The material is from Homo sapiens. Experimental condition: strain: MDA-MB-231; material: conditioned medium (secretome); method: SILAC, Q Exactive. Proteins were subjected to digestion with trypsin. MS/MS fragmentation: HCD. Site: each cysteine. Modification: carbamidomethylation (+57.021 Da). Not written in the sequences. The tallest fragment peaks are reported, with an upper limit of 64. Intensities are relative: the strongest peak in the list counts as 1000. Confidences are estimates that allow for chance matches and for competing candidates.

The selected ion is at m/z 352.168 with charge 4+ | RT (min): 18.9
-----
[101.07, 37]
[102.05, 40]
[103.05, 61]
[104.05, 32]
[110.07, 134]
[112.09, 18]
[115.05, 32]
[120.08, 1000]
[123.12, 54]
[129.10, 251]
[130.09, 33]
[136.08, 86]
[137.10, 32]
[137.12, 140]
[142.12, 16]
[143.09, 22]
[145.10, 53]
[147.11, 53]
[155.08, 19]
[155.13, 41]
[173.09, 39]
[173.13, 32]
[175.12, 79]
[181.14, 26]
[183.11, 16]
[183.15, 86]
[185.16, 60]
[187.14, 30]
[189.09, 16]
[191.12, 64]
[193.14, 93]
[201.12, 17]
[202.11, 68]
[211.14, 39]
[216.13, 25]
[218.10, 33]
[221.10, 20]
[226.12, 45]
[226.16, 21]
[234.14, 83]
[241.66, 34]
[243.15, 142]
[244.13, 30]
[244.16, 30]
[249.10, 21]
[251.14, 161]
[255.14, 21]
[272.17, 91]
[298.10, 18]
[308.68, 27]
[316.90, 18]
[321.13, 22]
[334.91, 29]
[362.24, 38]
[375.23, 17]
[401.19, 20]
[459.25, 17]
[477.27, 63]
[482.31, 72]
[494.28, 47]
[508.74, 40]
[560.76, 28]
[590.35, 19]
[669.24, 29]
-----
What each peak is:
ion	m/z
Imm-F	120.08
y1-H2O	129.10
Imm-H	110.07
y2	234.14
y4	477.27
y1	147.11
y8^2+	508.74
Imm-E	102.05
y3	362.24
Imm-Q	101.07
y1-NH3	130.09
y2-H2O	216.13
y10^3+	401.19
y5	590.35
y4-H2O	459.25
Best hit: FGGQHCEIDKSK
Confidence: 99%
Chemical formula: C59H92N18O20S
Theoretical neutral mass: 1404.6456 Da
Explained intensity: 45%
Residues whose order the peaks leave open: F1-G2, G3-Q4, H5-E7